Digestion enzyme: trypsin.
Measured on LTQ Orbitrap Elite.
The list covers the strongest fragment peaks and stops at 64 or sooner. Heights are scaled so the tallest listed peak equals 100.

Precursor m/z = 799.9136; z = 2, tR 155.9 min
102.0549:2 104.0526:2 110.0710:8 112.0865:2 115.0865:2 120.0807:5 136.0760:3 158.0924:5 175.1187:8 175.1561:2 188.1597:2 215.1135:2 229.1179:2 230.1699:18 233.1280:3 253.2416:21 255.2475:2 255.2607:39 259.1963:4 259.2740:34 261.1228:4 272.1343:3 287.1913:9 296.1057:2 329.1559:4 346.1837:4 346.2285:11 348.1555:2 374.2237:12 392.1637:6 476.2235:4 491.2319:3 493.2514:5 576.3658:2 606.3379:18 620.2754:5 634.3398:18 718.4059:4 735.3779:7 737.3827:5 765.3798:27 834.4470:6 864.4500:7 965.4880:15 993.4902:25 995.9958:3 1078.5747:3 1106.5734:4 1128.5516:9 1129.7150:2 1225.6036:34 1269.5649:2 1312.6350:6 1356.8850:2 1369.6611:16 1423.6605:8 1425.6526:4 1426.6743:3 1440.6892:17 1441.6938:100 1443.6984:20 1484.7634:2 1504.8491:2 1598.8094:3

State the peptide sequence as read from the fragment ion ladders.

With m/z 799.9136 and charge 2+, the precursor has a neutral mass of 1597.813 Da.

The y-ion series, read from the C-terminus, with a start of 19.018 (water plus a proton):
y1 175.1187: +156.1009 = R
y? 346.1837: +171.0650 = a gap that fits G + N (order open)
y? 493.2514: +147.0677 = F
y? 606.3379: +113.0865 = L/I
y? 735.3779: +129.0400 = E
y? 834.4470: +99.0691 = V
y? 965.4880: +131.0410 = M
y? 1128.5516: +163.0636 = Y
y? 1225.6036: +97.0520 = P
y? 1312.6350: +87.0314 = S
From the last y ion to the intact peptide (MH+): 286.18 = G with the terminal +229.16

For the b series, read from the N-terminus and start from a proton (1.007):
b1 287.1913: +286.1840 = G with the terminal +229.16
b2 374.2237: +87.0324 = S
b4 634.3398: +260.1161 = a gap that fits L/I + M(+15.99), or P + Y (order open)
b5 765.3798: +131.0400 = M
b6 864.4500: +99.0702 = V
b7 993.4902: +129.0402 = E
b8 1106.5734: +113.0832 = L/I

Putting the steps together: (tmt)-GSPYMVELF<gap 171.0650>R. This is not a full sequence. Any L could be I.

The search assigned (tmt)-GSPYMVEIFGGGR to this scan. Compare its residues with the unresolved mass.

GGG weighs 171.064, for the gap of 171.0650.
Total: 1597.813 Da calculated, 1597.813 Da from the precursor.

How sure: 99%
Annotated peaks: imm. E = 102.05, imm. M = 104.05, imm. R-NH3 = 112.09, imm. F = 120.08, imm. Y = 136.08, y_1-NH3 = 158.09, y_1 = 175.12, y_2-NH3 = 215.11, int. VE = 229.12, intact tag = 230.17, int. PY-CO = 233.13, a_1 = 259.20, int. PY = 261.12, y_3-NH3 = 272.13, b_1 = 287.19, y_4-NH3 = 329.16, y_4 = 346.18, a_2 = 346.23, int. SPY = 348.16, b_2 = 374.22, int. PYM = 392.16, y_5-NH3 = 476.22, int. PYMV = 491.23, y_5 = 493.25, y_6 = 606.34, int. PYMVE = 620.28, b_4 = 634.34, y_7 = 735.38, a_5 = 737.38, b_5 = 765.38, y_8 = 834.45, b_6 = 864.45, y_9 = 965.49, b_7 = 993.49, a_8 = 1078.57, b_8 = 1106.57, y_10 = 1128.55, y_11 = 1225.60, y_12 = 1312.64, p = 1598.81